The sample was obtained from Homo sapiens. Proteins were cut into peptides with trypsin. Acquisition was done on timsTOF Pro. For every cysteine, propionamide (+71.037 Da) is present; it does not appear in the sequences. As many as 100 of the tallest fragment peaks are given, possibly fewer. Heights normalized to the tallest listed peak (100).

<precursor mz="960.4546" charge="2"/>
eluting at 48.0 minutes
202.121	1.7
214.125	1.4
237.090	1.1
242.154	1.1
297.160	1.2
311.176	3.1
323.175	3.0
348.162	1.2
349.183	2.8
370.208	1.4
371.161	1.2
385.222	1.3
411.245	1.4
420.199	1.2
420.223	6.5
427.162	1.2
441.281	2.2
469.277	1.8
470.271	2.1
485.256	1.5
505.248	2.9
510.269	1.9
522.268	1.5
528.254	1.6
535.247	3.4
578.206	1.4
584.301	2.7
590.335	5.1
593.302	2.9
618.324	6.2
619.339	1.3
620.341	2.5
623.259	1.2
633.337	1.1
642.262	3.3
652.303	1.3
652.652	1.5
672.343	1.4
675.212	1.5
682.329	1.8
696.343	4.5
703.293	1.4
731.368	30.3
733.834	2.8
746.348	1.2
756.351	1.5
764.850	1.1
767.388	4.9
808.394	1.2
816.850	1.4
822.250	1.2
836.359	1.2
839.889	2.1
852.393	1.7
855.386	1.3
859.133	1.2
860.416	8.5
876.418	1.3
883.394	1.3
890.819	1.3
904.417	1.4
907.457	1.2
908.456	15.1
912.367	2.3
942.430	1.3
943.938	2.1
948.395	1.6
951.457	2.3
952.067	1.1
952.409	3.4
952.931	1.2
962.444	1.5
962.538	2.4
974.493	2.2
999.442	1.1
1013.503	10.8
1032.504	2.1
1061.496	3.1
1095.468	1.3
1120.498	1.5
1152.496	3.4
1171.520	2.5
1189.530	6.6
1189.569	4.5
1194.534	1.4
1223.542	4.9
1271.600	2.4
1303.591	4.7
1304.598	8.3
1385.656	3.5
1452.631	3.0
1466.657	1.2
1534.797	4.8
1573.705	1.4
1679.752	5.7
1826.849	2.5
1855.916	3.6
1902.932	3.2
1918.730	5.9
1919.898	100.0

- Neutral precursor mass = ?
  It comes to 1918.895 Da, via (m/z − 1.00728) × 2.

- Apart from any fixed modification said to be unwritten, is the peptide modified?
  Yes: oxidation on M7.

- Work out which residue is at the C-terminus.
  Arginine (R).

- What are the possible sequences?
  LQGAVDM[+15.9949]DTLEPVDASSR
Estimated confidence: 99%
Next best: none

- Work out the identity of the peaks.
  242.154 (b2), 349.183 (y3), 370.208 (b4), 420.223 (y4), 441.281 (a5), 469.277 (b5), 535.247 (y5), 584.301 (b6), 731.368 (y7), 839.889 (y16(2+)), 860.416 (y8), 951.457 (parent-18(2+)), 1171.520 (b11-18), 1189.530 (b11), 1189.569 (y11), 1385.656 (b13), 1919.898 (parent)

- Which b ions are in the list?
  b2, b4, b5, b6, b11 and b13.